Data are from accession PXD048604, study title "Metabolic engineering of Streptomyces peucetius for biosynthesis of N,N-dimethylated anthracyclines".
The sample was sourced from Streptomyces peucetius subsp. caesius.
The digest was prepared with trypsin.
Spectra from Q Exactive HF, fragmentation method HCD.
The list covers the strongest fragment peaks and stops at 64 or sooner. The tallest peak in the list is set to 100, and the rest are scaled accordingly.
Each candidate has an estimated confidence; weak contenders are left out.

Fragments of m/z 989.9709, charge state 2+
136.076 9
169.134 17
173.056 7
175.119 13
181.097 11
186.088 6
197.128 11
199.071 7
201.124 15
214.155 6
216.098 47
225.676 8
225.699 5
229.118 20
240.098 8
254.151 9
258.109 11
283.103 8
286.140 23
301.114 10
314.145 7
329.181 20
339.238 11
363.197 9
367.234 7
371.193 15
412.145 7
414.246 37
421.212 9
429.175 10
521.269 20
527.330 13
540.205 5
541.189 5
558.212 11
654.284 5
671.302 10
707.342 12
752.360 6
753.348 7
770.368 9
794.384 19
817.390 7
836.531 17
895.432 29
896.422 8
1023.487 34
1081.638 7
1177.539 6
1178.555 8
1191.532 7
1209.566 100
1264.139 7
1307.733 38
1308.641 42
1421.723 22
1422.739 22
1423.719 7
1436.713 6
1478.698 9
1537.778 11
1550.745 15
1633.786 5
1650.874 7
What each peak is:
y10: 1209.566
y11: 1308.641
y9: 1023.487
y8: 895.432
y12: 1421.723
y5: 521.269
y7: 794.384
internal QEL: 371.193
y13: 1550.745
y1: 175.119
y6: 707.342
internal QE: 258.109
b5: 558.212
b3: 301.114
b6: 671.302
b4: 429.175
b7: 770.368
y3: 363.197
b3-H2O: 283.103
internal QE-H2O: 240.098
b7-NH3: 753.348
internal GQQ: 314.145
b2: 173.056
y10-H2O: 1191.532
b4-NH3: 412.145
b7-H2O: 752.360
internal GQ: 186.088
b6-NH3: 654.284
b5-NH3: 541.189
b5-H2O: 540.205
Suggested sequence: DGQQELVWQTSWGTSTR - secure, 99%
Chemical formula: C85H127N25O30 | Calculated mass: 1977.9181 Da | Matched intensity: 51% | Backbone bonds with an ion: 13 of 16 | Neutral mass: 1977.927 Da | Residues whose order the peaks leave open: D1-G2, G13-T14, S15-T16
Probable co-eluting peptide: SQIIDDPESGTPLVIPAAR/2 at m/z 990.03, with b2 216.098, b3 329.181, y4 414.246, y5 527.330, y8 836.531, y11 1081.638, y13 1307.733, y15 1537.778, y16 1650.874